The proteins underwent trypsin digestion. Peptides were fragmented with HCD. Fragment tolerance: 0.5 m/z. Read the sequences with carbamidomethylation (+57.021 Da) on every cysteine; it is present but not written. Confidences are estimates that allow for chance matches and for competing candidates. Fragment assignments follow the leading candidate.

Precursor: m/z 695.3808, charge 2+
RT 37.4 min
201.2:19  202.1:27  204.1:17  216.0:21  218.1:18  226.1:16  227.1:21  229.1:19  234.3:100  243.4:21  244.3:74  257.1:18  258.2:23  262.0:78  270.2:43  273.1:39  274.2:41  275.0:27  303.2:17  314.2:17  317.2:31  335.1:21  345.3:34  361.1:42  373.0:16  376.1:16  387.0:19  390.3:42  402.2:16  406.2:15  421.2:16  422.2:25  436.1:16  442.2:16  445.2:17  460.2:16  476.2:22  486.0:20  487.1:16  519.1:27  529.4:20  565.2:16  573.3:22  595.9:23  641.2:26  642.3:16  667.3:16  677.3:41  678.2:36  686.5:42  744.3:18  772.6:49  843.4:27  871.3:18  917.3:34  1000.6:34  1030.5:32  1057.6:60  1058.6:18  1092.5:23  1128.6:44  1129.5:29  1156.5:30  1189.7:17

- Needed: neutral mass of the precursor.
  That works out to 1388.747 Da: (m/z − 1.00728) × 2.

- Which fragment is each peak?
  234.3: y2+ | 244.3: b2+ | 1057.6: b10+ | 772.6: b7+ | 390.3: y4+ | 686.5: p-H2O++ | 1000.6: b9+ | 1156.5: b11+ | 519.1: y5+ | 227.1: b2-NH3+ | 1058.6: b10+ iso1 | 226.1: b2-H2O+

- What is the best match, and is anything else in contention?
  * RSLLGNMVEGVSK - 0.95

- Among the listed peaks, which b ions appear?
  b2, b7, b9, b10 and b11.